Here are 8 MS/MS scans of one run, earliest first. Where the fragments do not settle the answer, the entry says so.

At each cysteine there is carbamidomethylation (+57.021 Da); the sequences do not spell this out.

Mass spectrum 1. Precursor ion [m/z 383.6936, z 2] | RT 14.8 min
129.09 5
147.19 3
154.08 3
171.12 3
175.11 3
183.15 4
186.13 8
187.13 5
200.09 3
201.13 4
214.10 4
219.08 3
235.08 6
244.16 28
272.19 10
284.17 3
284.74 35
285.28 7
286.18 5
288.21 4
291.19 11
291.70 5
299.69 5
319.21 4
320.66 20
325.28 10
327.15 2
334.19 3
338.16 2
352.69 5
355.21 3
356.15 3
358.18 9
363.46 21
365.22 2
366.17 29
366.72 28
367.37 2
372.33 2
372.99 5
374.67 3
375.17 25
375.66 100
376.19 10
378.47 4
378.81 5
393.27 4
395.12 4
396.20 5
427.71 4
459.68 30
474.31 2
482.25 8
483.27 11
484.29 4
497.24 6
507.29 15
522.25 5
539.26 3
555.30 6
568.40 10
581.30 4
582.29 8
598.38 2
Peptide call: not identified

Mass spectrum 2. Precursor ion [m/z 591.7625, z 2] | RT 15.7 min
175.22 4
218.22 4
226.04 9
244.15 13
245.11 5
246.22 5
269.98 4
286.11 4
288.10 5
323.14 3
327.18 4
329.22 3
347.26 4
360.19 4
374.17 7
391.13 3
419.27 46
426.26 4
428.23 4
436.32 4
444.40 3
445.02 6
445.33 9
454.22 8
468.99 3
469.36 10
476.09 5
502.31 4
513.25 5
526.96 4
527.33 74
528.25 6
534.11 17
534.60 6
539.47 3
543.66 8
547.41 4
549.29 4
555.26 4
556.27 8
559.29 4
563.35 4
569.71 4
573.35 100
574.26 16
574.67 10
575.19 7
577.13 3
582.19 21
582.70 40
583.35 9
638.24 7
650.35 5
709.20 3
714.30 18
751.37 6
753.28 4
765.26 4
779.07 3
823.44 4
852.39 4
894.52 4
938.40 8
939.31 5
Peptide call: no peptide assigned

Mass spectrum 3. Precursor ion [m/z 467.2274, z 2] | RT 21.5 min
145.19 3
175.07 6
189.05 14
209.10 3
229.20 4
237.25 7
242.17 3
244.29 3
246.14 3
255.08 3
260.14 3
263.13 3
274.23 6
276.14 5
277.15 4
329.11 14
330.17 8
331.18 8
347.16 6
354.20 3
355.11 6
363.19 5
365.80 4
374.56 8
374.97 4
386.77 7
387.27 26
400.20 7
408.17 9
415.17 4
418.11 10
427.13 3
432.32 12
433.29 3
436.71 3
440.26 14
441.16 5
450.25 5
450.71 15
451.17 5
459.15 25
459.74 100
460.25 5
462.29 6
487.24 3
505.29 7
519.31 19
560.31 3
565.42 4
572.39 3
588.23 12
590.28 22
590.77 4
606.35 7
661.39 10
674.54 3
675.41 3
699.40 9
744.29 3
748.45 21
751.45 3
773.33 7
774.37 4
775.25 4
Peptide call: unassigned

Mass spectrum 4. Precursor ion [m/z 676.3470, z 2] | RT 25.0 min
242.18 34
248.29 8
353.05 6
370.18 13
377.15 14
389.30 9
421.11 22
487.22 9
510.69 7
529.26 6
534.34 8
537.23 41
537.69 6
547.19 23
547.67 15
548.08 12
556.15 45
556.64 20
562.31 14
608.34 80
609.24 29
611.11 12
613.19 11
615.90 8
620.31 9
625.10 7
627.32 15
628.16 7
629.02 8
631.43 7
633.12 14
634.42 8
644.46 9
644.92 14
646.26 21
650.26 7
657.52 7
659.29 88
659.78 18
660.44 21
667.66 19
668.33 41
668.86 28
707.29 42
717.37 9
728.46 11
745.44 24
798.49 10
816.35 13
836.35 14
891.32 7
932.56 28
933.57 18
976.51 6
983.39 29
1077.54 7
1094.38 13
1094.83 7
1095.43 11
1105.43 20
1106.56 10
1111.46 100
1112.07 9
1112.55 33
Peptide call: unknown

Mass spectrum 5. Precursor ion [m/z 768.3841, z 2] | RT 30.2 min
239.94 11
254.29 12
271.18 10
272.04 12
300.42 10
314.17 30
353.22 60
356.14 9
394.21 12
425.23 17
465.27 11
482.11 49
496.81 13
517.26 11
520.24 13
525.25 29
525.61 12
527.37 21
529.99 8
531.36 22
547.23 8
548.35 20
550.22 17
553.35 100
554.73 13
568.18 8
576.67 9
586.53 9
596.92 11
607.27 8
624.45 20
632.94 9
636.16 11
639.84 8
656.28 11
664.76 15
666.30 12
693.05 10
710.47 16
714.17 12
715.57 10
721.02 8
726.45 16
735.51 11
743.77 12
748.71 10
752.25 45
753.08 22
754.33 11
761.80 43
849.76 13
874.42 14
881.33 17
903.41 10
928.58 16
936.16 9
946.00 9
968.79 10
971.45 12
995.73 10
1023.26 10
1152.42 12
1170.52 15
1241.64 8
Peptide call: no confident match

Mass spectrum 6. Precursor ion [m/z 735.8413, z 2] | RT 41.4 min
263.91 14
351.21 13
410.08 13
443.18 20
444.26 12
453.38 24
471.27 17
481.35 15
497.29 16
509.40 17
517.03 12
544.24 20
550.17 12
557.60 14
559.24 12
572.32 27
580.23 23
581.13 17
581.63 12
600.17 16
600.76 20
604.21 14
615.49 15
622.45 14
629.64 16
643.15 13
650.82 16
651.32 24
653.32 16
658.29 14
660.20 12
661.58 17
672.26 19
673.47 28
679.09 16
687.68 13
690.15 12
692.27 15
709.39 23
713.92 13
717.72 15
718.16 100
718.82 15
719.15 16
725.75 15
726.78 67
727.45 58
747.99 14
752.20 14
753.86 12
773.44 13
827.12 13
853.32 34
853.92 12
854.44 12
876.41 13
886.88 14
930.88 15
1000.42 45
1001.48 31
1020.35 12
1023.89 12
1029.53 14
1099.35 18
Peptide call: GEGQVFTTASSSSGR
Estimated confidence: 85%
Mass error: -4.5 ppm
Protein match: RNA helicase (AB1Y20_006806, A0AB34J2V6)
Matched peaks: 726.78 = prec-H2O++; 1000.42 = y10; 853.32 = y9; 1001.48 = y10 iso1; 651.32 = y7; 580.23 = y6; 443.18 = a5; 1099.35 = y11; 471.27 = b5; 600.17 = b6-H2O; 752.20 = y8

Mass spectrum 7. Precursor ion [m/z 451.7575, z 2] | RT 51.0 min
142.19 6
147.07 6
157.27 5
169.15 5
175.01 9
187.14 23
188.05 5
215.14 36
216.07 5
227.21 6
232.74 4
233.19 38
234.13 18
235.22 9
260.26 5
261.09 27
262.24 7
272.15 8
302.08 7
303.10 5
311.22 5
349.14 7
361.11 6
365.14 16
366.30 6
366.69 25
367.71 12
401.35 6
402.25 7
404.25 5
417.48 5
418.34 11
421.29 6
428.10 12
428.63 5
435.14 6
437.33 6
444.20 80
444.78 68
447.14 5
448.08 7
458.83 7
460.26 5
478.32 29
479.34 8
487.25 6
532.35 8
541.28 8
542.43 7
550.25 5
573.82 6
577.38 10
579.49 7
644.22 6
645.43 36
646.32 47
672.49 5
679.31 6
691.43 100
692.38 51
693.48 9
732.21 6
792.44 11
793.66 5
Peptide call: not identified

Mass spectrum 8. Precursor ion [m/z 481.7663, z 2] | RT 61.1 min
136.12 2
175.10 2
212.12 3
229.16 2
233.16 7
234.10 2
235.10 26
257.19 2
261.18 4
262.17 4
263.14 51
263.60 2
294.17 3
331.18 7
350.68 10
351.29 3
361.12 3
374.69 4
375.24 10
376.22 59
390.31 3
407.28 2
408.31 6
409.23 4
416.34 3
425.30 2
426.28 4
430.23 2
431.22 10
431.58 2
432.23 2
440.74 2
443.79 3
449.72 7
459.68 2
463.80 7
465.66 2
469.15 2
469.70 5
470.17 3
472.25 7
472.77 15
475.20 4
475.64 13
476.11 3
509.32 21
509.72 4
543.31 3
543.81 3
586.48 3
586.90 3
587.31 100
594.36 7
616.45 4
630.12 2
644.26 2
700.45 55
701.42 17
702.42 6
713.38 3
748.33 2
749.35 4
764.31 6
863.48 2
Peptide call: VYLPEVSR
Estimated confidence: 90%
Mass error: -5.4 ppm
Protein match: Thioredoxin domain-containing protein (AB1Y20_009091, A0AB34K0E3)
Matched peaks: 587.31 = y5; 376.22 = b3; 700.45 = y6; 263.14 = b2; 235.10 = a2; 701.42 = b6; 472.77 = prec-H2O++; 350.68 = y6++; 472.25 = y4-H2O; 702.42 = b6 iso1; 262.17 = y2; 294.17 = y5++; 361.12 = y3; 175.10 = y1; 863.48 = y7; 136.12 = imm. Y

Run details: In terms of species, the sample is from Prymnesium parvum. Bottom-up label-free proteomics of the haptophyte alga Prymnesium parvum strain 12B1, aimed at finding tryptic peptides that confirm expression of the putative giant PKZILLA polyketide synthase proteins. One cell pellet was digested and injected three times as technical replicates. The sample: strain: 12B1; material: lyophilized cell pellet; extract: tryptic peptides (urea/SDS lysate). Peptides were produced with trypsin as the protease. For these measurements the instrument was Orbitrap Fusion and fragmentation was done by CID. Fragment masses are of low resolution, good to about 0.5 m/z.